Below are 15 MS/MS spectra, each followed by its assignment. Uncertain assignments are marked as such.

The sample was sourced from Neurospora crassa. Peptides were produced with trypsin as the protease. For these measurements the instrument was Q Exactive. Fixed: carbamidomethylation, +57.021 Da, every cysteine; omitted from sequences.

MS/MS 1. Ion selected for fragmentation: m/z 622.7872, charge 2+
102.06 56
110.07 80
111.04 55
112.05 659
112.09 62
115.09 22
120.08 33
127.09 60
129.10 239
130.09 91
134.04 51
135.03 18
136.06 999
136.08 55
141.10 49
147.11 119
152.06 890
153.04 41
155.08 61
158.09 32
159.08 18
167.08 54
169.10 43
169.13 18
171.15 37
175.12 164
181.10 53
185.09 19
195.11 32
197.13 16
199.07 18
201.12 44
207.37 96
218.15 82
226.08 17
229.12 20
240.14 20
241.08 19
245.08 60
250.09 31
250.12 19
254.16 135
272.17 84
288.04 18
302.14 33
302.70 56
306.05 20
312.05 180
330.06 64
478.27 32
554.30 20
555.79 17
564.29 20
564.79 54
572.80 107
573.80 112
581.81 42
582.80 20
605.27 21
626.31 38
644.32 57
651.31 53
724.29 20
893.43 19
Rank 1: RPSSFS(ph)PSTAK
ID confidence: 0.40
Alternatives: RPS(ph)SFSPSTAK (prob. 0.25); RPSS(ph)FSPSTAK (prob. 0.20); RPSSFSPS(ph)TAK (prob. 0.05)
Precursor neutral mass: 1243.560 Da
Explained peaks (first sequence):
ion	m/z
imm(R-17)	112.09
imm(F)	120.08
y1-18	129.10
y1-17	130.09
y1	147.11
y2-17	201.12
y2	218.15
b2	254.16
prec-98^2	573.80
b6-98	644.32
b6-18	724.29
y9-98	893.43

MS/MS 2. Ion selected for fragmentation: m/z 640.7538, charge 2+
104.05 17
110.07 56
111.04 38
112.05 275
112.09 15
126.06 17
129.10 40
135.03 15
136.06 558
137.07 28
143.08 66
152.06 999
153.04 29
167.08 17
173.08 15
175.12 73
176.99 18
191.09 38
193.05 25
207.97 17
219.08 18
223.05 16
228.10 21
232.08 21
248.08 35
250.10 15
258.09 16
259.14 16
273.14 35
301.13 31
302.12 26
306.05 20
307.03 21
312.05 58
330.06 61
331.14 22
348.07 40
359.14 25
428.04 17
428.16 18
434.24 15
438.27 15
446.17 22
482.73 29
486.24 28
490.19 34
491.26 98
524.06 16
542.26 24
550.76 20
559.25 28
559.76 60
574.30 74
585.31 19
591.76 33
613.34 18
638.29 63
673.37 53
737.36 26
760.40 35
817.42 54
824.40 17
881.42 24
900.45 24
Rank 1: SMT(ph)GSVM(ox)GGTTR
ID confidence: 0.90
Monoisotopic mass: 1279.4938 Da | Precursor neutral mass: 1279.493 Da | Order not fixed by the main ion series: S1-M2, G9-T11
Explained peaks:
ion	m/z
imm(M)	104.05
imm(R-17)	112.09
y1	175.12
a2	191.09
b2	219.08
y2-17	259.14
b3-98	302.12
b4-98	359.14
y4	434.24
b5-98	446.17
y10-98^2	482.73
y5	491.26
y6-64	574.30
y6	638.29
y7-64	673.37
y7	737.36
y8-64	760.40
y9-64	817.42
y8	824.40
y9	881.42

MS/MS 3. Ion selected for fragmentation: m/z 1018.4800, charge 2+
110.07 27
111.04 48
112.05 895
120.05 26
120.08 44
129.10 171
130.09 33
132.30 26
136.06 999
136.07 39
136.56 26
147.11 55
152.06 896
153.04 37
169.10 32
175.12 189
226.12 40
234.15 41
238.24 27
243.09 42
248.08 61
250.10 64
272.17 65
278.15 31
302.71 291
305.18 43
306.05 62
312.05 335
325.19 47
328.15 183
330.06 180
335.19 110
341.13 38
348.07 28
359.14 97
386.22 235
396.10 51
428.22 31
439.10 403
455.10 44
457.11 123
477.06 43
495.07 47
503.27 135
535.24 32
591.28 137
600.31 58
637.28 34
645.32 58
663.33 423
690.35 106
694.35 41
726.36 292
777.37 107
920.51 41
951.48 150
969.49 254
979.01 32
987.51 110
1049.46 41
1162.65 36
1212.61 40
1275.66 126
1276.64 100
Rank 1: FAQRPGS(ph)PQPINPGSSSTK
ID confidence: 0.90
Monoisotopic mass: 2034.9524 Da | Precursor neutral mass: 2034.945 Da | Order not fixed by the main ion series: F1-R4, P5-S7, P8-Q9, P10-I11, P13-S16, S17-T18
Explained peaks:
ion	m/z
imm(F)	120.08
y1-18	129.10
y1-17	130.09
y1	147.11
int. PIN	325.19
y3	335.19
b4	503.27
y7-18	645.32
y7	663.33
b7-98	726.36
y8	777.37
b9-98	951.48
prec-98^2	969.49
y10	987.51
b9	1049.46
y12	1212.61
b12-98	1275.66

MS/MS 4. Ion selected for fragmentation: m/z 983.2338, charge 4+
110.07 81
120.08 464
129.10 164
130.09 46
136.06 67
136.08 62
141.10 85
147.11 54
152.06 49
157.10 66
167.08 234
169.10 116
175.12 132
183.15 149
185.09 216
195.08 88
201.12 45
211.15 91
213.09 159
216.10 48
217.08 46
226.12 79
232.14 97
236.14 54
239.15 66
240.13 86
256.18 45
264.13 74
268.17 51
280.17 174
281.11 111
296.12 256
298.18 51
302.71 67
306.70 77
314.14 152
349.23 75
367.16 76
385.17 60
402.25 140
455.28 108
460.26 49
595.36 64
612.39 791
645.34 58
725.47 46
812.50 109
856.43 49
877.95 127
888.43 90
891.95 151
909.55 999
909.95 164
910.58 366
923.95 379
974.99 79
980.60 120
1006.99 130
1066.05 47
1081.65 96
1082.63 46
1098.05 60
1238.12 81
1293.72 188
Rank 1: VRPRPMSFM(ox)PQGGGGFGAPS(ph)PITTNPDTAPSIPIGLGR
ID confidence: 0.60
Alternatives: VRPRPM(ox)SFMPQGGGGFGAPS(ph)PITTNPDTAPSIPIGLGR (prob. 0.30)
Precursor neutral mass: 3928.906 Da
Explained peaks (first sequence):
ion	m/z
b2-17^2	120.08
int. AP-28	141.10
int. PS-28	157.10
int. PS-18	167.08
int. AP	169.10
y1	175.12
int. PI-28	183.15
int. PS	185.09
int. SI	201.12
int. PI	211.15
int. PD	213.09
int. TN	216.10
int. DT	217.08
int. PQ	226.12
y2	232.14
b2-17	239.15
b2	256.18
int. PIG	268.17
int. PSI-18	280.17
int. PDT-18	296.12
int. PSI	298.18
y6^2	306.70
int. PDT	314.14
int. PDTA	385.17
y4	402.25
y9^2	455.28
y6-17	595.36
y6	612.39
y7	725.47
y8	812.50
b17^2	888.43
y9	909.55
b18^2	923.95
y10	980.60
b20-98^2	1006.99
y11	1081.65
y22-17^2	1098.05
y13	1293.72

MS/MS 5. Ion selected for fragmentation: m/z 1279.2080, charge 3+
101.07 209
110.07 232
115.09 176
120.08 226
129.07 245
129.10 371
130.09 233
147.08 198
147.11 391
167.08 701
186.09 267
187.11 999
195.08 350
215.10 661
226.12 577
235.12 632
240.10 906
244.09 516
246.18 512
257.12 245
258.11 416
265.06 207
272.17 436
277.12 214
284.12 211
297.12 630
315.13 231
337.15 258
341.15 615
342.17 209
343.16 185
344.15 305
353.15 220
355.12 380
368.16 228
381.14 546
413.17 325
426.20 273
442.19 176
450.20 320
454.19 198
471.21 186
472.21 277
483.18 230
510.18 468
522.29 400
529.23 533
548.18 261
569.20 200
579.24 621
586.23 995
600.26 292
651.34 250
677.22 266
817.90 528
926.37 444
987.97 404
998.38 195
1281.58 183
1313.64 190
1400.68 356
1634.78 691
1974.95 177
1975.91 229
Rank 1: DVEQGAPS(ph)PGEEPQMNDPQDPHSSGLNQYEFEVK
ID confidence: 0.90
Monoisotopic mass: 3834.5993 Da | Precursor neutral mass: 3834.602 Da | Order not fixed by the main ion series: D1-V2, P7-D17, P18-D20, P21-H22, S24-Y29, F31-E32
Explained peaks:
ion	m/z
imm(Q)	101.07
imm(H)	110.07
imm(F)	120.08
y1-18	129.10
y1-17	130.09
y1	147.11
a2	187.11
b2	215.10
int. GAP	226.12
y2	246.18
int. QGA	257.12
int. PGE	284.12
int. EQG-18	297.12
int. EQG	315.13
int. DPQ	341.15
b3	344.15
int. PGEE	413.17
b4-18	454.19
b4	472.21
y4	522.29
b5	529.23
int. PS(ph)PGE	548.18
int. PQMND	586.23
b6	600.26
y5	651.34
int. PS(ph)PGEE	677.22
y14^2	817.90
y17^2	987.97
y11	1313.64
y12	1400.68
y14	1634.78

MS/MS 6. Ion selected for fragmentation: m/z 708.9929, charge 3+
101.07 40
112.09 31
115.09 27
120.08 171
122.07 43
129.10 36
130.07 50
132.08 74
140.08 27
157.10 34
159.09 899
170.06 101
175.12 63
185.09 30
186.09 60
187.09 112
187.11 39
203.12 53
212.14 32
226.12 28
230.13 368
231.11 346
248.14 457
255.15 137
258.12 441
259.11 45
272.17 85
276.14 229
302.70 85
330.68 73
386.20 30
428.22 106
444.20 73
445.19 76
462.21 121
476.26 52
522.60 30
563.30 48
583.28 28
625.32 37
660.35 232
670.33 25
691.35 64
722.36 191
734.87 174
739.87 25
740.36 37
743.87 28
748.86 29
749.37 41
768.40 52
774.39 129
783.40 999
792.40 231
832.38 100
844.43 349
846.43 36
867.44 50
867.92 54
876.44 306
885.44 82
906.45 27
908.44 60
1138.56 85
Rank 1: QFWPSSRPQS(ph)PSPSGFPR
ID confidence: 0.95
Monoisotopic mass: 2123.9578 Da | Precursor neutral mass: 2123.957 Da | Order not fixed by the main ion series: Q1-F2, P4-S10, P11-S12, G15-F16
Explained peaks:
ion	m/z
a1	101.07
imm(R-17)	112.09
imm(F)	120.08
int. PS-28	157.10
imm(W)	159.09
y1	175.12
int. PS	185.09
int. PQ	226.12
a2	248.14
y2-17	255.15
b2-18	258.12
b2-17	259.11
y2	272.17
b2	276.14
y6^2	330.68
int. PSSR	428.22
b3-18	444.20
b3-17	445.19
b3	462.21
y4	476.26
y5	563.30
y6	660.35
y13-98^2	691.35
y14-98^2	734.87
y15-98^2	783.40
y15^2	832.38
y8	844.43
y16-98^2	876.44
y11-98	1138.56

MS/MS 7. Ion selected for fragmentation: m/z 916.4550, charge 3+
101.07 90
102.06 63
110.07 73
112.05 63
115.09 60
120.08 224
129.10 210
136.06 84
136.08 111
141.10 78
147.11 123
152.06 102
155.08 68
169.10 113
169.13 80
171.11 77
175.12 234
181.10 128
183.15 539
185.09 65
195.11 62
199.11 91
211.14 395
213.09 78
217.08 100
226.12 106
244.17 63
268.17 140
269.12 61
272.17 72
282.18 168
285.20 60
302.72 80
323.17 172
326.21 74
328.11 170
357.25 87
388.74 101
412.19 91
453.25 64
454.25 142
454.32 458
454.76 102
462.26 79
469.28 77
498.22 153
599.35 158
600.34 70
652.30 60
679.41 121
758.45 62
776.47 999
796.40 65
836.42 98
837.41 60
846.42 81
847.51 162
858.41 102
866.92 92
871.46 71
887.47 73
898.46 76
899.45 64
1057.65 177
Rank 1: DDPLGPLGASTPTATDT(ph)PLAPPQPPLK
ID confidence: 0.40
Alternatives: DDPLGPLGAST(ph)PTATDTPLAPPQPPLK (prob. 0.25); DDPLGPLGAS(ph)TPTATDTPLAPPQPPLK (prob. 0.10); DDPLGPLGASTPTAT(ph)DTPLAPPQPPLK (prob. 0.10)
Precursor neutral mass: 2746.343 Da
Explained peaks (first sequence):
ion	m/z
imm(Q)	101.07
y1-18	129.10
y1	147.11
int. PLG	268.17
int. PLA	282.18
int. PPQ	323.17
b3	328.11
y3	357.25
y7^2	388.74
b5	498.22
y6	679.41
y7	776.47
b9	836.42
y8	847.51
y10	1057.65

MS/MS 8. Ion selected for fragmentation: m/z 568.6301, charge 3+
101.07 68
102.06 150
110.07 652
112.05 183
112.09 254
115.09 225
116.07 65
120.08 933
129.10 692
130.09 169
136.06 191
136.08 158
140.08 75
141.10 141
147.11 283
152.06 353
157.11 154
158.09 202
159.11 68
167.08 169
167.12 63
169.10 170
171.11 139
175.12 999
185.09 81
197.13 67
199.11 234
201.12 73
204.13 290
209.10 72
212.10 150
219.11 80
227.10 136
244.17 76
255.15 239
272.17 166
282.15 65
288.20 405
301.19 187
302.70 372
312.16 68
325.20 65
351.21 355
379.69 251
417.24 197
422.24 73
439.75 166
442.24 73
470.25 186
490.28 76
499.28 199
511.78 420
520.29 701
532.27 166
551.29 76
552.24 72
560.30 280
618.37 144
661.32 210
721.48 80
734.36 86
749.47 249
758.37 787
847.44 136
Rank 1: S(ph)VRPLTLVPEDELR
ID confidence: 0.90
Alternatives: SVRPLT(ph)LVPEDELR (prob. 0.10)
Monoisotopic mass: 1702.8655 Da | Precursor neutral mass: 1702.868 Da | Order not fixed by the main ion series: S1-T6
Explained peaks (first sequence):
ion	m/z
imm(E)	102.06
imm(R-17)	112.09
y1-18	157.11
y1-17	158.09
b2-98	169.10
y1	175.12
y2	288.20
b3-98	325.20
y6^2	379.69
y3	417.24
y4	532.27
y5	661.32
b6	734.36
b7-98	749.47
y6	758.37
b7	847.44

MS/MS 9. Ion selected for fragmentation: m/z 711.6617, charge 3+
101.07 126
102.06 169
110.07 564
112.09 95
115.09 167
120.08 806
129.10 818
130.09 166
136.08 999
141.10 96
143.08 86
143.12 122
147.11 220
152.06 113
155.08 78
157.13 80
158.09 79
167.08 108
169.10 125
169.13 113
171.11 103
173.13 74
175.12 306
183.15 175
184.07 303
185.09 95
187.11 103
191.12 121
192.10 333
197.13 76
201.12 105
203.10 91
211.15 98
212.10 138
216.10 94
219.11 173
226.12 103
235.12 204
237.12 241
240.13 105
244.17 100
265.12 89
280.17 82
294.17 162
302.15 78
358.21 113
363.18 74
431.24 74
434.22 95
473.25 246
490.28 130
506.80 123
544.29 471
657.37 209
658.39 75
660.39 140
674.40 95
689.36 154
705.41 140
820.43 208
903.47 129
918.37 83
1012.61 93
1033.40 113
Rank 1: HRS(ph)KS(ph)PSLLM(ox)YLAGGRPS
ID confidence: 0.65
Alternatives: HRSKS(ph)PS(ph)LLM(ox)YLAGGRPS (prob. 0.20); HRS(ph)KSPS(ph)LLM(ox)YLAGGRPS (prob. 0.05)
Precursor neutral mass: 2131.963 Da
Explained peaks (first sequence):
ion	m/z
imm(H)	110.07
imm(R-17)	112.09
imm(Y)	136.08
y2-18	185.09
y2	203.10
b2	294.17
y5	473.25
y6	544.29
y7	657.37
y13^2	689.36
y8	820.43
y9-64	903.47

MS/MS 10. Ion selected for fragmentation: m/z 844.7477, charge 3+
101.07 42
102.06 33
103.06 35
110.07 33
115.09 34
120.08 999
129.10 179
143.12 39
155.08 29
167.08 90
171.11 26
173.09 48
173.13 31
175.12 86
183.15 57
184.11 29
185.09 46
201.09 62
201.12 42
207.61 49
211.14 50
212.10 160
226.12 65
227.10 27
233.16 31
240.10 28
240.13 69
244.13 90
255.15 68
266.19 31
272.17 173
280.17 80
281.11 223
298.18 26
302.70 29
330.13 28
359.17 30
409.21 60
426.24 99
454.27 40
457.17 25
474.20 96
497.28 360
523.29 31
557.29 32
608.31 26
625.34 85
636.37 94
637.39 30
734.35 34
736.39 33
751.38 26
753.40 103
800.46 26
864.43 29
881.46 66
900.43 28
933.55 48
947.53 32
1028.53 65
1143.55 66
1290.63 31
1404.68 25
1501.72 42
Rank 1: no confident match
Precursor neutral mass: 2531.221 Da

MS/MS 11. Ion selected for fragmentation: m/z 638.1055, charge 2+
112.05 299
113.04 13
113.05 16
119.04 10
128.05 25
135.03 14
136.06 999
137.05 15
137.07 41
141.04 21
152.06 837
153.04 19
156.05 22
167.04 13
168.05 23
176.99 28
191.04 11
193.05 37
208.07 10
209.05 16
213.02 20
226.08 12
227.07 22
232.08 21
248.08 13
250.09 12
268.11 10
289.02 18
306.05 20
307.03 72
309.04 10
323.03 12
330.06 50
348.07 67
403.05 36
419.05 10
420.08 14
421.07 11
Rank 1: not identified
Precursor neutral mass: 1274.196 Da

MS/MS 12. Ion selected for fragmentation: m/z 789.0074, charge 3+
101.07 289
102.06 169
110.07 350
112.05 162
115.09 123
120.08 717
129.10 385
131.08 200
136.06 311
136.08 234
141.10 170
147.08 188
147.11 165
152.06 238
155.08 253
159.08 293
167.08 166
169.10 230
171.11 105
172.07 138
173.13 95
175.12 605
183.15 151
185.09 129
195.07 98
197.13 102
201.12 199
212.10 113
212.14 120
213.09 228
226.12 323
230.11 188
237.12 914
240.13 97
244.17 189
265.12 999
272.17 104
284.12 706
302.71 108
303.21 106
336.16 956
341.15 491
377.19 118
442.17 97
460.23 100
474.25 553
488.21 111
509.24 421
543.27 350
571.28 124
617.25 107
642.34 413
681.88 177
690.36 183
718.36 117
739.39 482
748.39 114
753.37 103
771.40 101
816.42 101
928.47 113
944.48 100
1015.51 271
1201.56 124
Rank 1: not identified
Precursor neutral mass: 2364.000 Da

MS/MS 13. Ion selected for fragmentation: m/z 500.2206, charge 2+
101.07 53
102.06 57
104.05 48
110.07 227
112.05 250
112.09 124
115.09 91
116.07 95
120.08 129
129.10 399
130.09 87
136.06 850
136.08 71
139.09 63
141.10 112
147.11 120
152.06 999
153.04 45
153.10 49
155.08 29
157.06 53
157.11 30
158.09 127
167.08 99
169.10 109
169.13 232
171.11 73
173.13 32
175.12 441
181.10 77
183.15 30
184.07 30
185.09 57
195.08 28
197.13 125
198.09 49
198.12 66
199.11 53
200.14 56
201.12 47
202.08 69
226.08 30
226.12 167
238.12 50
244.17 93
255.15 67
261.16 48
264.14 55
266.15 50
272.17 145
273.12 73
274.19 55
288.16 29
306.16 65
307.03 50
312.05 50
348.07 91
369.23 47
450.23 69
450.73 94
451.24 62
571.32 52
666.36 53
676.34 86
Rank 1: S(ph)GVIECVR
ID confidence: 0.55
Precursor neutral mass: 998.427 Da
Explained peaks:
ion	m/z
imm(E)	102.06
imm(R-17)	112.09
y1-18	157.11
y1-17	158.09
y1	175.12
b3-98	226.12
y2	274.19
y5	676.34

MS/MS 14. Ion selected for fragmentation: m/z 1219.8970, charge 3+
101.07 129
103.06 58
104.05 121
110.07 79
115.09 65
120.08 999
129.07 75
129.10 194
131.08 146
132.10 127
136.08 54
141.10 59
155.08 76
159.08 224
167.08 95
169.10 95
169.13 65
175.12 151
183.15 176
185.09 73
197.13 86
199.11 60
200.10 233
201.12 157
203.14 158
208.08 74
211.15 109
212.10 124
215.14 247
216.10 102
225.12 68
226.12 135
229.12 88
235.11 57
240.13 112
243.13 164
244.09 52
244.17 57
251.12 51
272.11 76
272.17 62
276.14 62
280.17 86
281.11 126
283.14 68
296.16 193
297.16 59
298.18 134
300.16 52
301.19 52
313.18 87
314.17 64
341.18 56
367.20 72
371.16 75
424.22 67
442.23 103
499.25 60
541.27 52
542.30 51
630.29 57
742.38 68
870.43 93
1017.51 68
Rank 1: no reliable match
Precursor neutral mass: 3656.669 Da

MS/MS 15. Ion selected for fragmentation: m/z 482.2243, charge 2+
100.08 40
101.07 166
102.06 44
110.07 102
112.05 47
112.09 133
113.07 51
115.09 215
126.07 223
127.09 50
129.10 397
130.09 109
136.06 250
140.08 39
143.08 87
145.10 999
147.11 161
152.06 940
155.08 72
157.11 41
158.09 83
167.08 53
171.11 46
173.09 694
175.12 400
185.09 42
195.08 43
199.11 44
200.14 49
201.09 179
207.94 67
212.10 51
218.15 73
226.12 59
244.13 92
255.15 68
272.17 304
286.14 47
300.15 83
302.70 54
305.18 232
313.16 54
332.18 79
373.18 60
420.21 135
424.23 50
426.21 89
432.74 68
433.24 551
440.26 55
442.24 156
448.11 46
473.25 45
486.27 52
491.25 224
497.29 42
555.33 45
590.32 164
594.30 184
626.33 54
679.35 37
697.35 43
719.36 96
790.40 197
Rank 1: unassigned
Precursor neutral mass: 962.434 Da